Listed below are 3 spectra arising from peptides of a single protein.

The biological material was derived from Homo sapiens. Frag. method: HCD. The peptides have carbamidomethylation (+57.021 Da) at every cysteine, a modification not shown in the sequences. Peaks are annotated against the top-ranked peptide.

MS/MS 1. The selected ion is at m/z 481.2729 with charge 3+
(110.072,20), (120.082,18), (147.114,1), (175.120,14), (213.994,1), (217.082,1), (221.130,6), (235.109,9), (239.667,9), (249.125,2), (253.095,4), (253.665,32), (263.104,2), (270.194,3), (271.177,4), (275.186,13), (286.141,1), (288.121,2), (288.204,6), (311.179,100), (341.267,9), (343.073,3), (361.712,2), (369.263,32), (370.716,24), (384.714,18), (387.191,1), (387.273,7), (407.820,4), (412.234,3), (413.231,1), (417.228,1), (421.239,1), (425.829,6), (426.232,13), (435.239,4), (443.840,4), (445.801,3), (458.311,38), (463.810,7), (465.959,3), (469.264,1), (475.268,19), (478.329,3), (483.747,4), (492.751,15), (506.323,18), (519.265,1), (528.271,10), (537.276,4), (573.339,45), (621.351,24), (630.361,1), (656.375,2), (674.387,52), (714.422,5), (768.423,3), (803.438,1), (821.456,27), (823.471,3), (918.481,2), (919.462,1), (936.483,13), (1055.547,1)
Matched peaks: imm(H) (110.07), imm(F) (120.08), y1 (175.12), int TD (217.08), int FT-28 (221.13), int DF-28 (235.11), int FT (249.13), int HD (253.10), b4^2+ (253.67), int DF (263.10), b2 (270.19), y2-17 (271.18), int DAV (286.14), int TDA (288.12), y2 (288.20), b5^2+ (311.18), a3 (341.27), b3 (369.26), b6^2+ (384.71), int TDAV (387.19), y3 (387.27), b7-18^2+ (426.23), b7^2+ (435.24), y4 (458.31), prec-18^3+ (475.27), a4 (478.33), b8-18^2+ (483.75), b8^2+ (492.75), b4 (506.32), b9-18^2+ (519.27), b9^2+ (528.27), y9^2+ (537.28), y5 (573.34), b5 (621.35), y6-18 (656.38), y6 (674.39), b6 (768.42), y7 (821.46), y8-18 (918.48), y8-17 (919.46), y8 (936.48)
Best hit: RLVHDFTDAVIR (prob. 99%)

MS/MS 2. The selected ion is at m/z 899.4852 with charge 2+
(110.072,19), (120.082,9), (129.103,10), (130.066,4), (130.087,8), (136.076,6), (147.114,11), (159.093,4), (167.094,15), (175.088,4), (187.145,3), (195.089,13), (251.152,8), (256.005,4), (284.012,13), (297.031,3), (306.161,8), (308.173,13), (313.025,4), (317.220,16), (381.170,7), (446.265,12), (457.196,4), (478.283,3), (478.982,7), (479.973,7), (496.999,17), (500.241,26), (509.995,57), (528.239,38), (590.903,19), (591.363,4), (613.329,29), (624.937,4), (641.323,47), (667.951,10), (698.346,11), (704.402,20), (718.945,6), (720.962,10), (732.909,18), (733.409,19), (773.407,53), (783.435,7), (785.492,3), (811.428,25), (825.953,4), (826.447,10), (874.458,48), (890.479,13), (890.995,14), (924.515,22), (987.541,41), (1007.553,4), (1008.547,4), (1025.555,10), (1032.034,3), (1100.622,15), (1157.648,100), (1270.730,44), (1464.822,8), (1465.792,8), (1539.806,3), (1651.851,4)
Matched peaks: imm(H) (110.07), imm(F) (120.08), y1-18 (129.10), y1-17 (130.09), y1 (147.11), imm(W) (159.09), int GH-28 (167.09), int GH (195.09), int HL (251.15), a2 (306.16), int GHL (308.17), y3 (317.22), int WGH (381.17), y4 (446.27), int PTEE (457.20), a4 (500.24), b4 (528.24), a5 (613.33), b5 (641.32), b6 (698.35), y13^2+ (704.40), y14^2+ (732.91), y14^2+ isotope (733.41), y7 (773.41), a7 (783.44), b7 (811.43), y15^2+ (825.95), y8 (874.46), prec-18^2+ (890.48), b8 (924.52), y9 (987.54), b9-18 (1007.55), b9 (1025.56), y10 (1100.62), y11 (1157.65), y12 (1270.73), y14 (1464.82), b15 (1651.85)
Best hit: FWGHLGLITPTEEGLK (prob. 99%)

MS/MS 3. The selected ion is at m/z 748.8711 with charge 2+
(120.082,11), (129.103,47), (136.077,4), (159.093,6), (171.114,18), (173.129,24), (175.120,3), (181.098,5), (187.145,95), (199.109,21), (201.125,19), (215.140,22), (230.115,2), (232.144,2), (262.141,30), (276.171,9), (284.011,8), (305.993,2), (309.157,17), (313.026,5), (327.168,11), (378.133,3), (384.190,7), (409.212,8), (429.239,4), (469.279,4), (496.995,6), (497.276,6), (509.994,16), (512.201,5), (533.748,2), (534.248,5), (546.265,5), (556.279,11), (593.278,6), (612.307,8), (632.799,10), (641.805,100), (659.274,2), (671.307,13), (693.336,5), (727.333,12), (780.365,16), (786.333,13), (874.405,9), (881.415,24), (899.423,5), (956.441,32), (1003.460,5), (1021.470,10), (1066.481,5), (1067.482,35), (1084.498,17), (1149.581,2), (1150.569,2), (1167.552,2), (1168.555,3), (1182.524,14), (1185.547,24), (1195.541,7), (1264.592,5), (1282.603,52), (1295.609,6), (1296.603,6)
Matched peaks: imm(F) (120.08), int GI (171.11), int PT-18 (181.10), a2 (187.15), int PT (199.11), b2 (215.14), int TQ (230.12), y2 (262.14), int FK (276.17), int PTQ-18 (309.16), int PTQ (327.17), int DDF (378.13), int PTQG (384.19), y3 (409.21), int PTQGI (497.28), y9-18^2+ (533.75), y4 (556.28), y10^2+ (593.28), y11-18^2+ (632.80), y11^2+ (641.81), y5 (671.31), y6 (786.33), y7-18 (881.42), y7 (899.42), y8 (956.44), y9-18 (1066.48), y9-17 (1067.48), y9 (1084.50), y10 (1185.55), y11-18 (1264.59), y11 (1282.60)
Best hit: TLPTQGIDDFFKD (prob. 99%)

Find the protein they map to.
Cytochrome P450 4F12 (CYP4F12, Q9HCS2).

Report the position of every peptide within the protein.
FWGHLGLITPTEEGLK (60-75), RLVHDFTDAVIR (261-272), TLPTQGIDDFFKD (277-289).

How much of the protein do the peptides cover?
Sequence coverage: 41/524 residues, 8%.